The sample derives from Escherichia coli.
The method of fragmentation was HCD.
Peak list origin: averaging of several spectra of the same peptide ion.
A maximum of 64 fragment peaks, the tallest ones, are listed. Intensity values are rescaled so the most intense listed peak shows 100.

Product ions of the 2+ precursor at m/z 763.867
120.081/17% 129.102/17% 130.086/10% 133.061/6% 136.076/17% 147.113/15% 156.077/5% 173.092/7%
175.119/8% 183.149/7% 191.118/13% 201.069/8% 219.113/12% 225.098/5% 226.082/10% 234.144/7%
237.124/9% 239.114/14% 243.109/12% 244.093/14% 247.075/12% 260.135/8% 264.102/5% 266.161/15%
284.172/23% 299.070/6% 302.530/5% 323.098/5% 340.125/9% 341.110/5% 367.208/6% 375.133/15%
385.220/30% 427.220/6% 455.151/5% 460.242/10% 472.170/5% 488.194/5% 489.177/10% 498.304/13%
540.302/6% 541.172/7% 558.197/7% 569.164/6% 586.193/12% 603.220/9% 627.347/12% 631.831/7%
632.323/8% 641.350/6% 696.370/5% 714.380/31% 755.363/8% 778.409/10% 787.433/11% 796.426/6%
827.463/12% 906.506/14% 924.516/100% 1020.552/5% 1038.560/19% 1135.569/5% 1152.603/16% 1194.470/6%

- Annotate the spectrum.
  129.102 y1-H2O | 130.086 y1-NH3 | 147.113 y1 | 239.114 int. TH | 243.109 int. QN | 244.093 int. DQ | 247.075 b2 | 266.161 y2-H2O | 284.172 y2 | 367.208 y3-H2O | 375.133 b3 | 385.220 y3 | 427.220 int. PLSE | 489.177 b4 | 498.304 y4 | 540.302 int. PLSEI | 586.193 b5-NH3 | 603.220 b5 | 627.347 y5 | 631.831 y11-H2O(2+) | 632.323 y11-NH3(2+) | 641.350 int. PLSEIT | 696.370 y6-H2O | 714.380 y6 | 827.463 y7 | 906.506 y8-H2O | 924.516 y8 | 1020.552 y9-H2O | 1038.560 y9 | 1135.569 y10-NH3 | 1152.603 y10

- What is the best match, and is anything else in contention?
  1. MDQNNPLSEITHK: confident

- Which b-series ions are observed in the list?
  b2, b3, b4 and b5.

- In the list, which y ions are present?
  y1, y2, y3, y4, y5, y6, y7, y8, y9 and y10.